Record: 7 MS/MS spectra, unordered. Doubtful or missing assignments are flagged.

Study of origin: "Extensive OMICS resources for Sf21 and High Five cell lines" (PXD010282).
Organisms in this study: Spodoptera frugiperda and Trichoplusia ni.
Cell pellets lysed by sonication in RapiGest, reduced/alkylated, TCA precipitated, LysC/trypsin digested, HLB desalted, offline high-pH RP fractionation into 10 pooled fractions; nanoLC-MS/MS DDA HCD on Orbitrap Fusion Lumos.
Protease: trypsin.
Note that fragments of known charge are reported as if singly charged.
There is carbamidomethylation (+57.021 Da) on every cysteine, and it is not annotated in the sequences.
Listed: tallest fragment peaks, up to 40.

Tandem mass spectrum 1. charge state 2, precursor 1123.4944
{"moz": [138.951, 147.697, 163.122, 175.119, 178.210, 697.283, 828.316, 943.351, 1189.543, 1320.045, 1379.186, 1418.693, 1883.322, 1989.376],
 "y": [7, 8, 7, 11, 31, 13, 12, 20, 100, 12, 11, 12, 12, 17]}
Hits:
- DDIESHMDLPSFPEDAEAAR as its M+1 isotope - highly likely
Chemical formula: C94H141N25O37S
Monoisotopic mass: 2243.9641 Da
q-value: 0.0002
From protein: Uncharacterized protein LOC113500728 isoform X1 (LOC113500728, A0A7E5WB46)
Order not fixed by the main ion series: D1-H6, P10-A19
Peak assignments: y11 = 1189.543 | b8 = 943.351 | b6 = 697.283 | b7 = 828.316 | y1 = 175.119

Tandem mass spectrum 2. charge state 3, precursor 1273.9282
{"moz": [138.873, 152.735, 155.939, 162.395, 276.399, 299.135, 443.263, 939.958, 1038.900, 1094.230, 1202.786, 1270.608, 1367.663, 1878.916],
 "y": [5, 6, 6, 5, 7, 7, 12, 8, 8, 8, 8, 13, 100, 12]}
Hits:
- ENANDVEPSEASDTQIQLPGLENPPETELEEPQAK as its M+1 isotope - about even
- ENANDVEPSEASDTQIQLPGLEN[+0.9840]PPETELEEPQAK - less likely
The 1 Da shift has two readings: isotope or deamidation.
Peak assignments (best match): y12 = 1367.663 | y11 = 1270.608 | y4 = 443.263

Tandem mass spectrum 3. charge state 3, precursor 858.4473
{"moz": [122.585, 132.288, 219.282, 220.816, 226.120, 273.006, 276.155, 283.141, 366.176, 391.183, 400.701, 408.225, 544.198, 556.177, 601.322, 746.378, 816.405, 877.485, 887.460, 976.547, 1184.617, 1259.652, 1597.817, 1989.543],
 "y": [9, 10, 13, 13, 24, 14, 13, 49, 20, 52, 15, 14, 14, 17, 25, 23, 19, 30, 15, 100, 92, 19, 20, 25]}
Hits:
- HEVPLTSLVPAGGMPSIAAGSPIN[+0.9840]EK - highly likely
Chemical formula: C113H185N29O37S
Monoisotopic mass: 2572.3207 Da
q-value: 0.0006
From protein: 2-oxoglutarate dehydrogenase, mitochondrial (LOC113495459, A0A7E5VP95)
Order not fixed by the main ion series: H1-V3, P4-L8, P10-M14, P15-I17, A19-S21, P22-I23, E25-K26
Peak assignments: b9 = 976.547 | y12 = 1184.617 | y3 = 391.183 | internal PAGG = 283.141 | b8 = 877.485 | y5 = 601.322 | internal PAG = 226.120 | b7-H2O = 746.378 | y17 = 1597.817 | b3 = 366.176 | y8 = 816.405 | y9 = 887.460 | y2 = 276.155

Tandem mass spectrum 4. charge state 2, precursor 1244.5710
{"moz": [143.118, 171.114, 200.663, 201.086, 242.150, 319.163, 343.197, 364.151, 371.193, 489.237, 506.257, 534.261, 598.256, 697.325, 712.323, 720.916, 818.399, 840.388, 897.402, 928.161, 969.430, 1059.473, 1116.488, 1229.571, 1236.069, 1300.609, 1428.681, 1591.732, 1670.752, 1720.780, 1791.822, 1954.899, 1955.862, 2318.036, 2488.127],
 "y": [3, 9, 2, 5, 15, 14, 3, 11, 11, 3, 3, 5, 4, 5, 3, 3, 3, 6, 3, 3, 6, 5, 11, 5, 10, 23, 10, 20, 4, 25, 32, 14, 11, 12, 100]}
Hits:
- AVAEYYAEYQALFEGAGTNVGDK with a sodium ion in place of a proton (+21.982 Da); the site is not settled - highly likely
Peak assignments: p = 2488.127 | y17 = 1791.822 | y16 = 1720.780 | y13 = 1300.609 | y15 = 1591.732 | b3 = 242.150 | y3 = 319.163 | y18 = 1954.899 | y21 = 2318.036 | internal AEY = 364.151 | y11 = 1116.488 | b4 = 371.193 | y14 = 1428.681 | p-NH3²⁺ = 1236.069 | b2 = 171.114 | y10 = 969.430 | y12 = 1229.571 | internal AE = 201.086 | b6 = 697.325 | b5 = 534.261 | y19²⁺ = 1059.473 | b14 = 1670.752 | y9 = 818.399 | b8 = 897.402 | a4 = 343.197 | a2 = 143.118

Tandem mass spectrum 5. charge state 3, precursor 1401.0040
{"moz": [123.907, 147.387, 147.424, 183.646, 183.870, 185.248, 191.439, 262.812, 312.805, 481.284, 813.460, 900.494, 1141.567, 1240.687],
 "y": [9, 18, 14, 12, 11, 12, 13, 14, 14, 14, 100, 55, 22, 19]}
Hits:
- NIPLEDGEEDSFSIVMAAPTAGGDQNATENILSPALQTQR as its M+1 isotope - about even
Peak assignments: y7 = 813.460 | y8 = 900.494 | y22²⁺ = 1141.567 | y11 = 1240.687

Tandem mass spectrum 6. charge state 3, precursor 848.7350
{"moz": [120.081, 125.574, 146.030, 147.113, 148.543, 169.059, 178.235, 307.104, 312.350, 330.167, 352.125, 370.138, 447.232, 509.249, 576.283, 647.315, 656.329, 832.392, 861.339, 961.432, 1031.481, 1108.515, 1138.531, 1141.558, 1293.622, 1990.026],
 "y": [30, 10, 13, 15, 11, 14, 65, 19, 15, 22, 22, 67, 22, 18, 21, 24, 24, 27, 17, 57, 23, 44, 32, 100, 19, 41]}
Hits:
- AN[-17.0265]SNLGNSHIFLGQFENAAEHYK - about even
- ANSN[-17.0265]LGNSHIFLGQFENAAEHYK - less likely
The peaks do not settle the modification site.
Peak assignments (best match): b4 = 370.138 | y8 = 961.432 | y9 = 1108.515 | b11 = 1138.531 | F immonium = 120.081 | y7 = 832.392 | y5 = 647.315 | y18²⁺ = 1031.481 | y3 = 447.232 | b4-H2O = 352.125 | y4 = 576.283 | b9-NH3 = 861.339 | y1 = 147.113 | b2 = 169.059

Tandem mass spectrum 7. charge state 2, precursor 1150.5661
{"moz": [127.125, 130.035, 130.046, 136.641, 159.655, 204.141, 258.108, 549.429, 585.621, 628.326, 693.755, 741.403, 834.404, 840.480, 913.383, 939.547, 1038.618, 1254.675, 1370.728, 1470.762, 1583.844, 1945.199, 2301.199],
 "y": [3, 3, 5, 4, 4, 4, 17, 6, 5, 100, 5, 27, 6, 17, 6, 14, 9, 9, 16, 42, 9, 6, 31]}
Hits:
- EQLCDALTDSEVVVIPAGMPR - highly likely
Chemical formula: C97H162N26O34S2
Monoisotopic mass: 2299.1188 Da
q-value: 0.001
From protein: Malate dehydrogenase (LOC113495992, A0A7E5VRR1)
Order not fixed by the main ion series: E1-Q2, L3-A6, T8-D9, S10-E11, P16-R21
Peak assignments: y6 = 628.326 | y14 = 1470.762 | y7 = 741.403 | y8 = 840.480 | b2 = 258.108 | y9 = 939.547 | y15 = 1583.844 | y12 = 1254.675 | y10 = 1038.618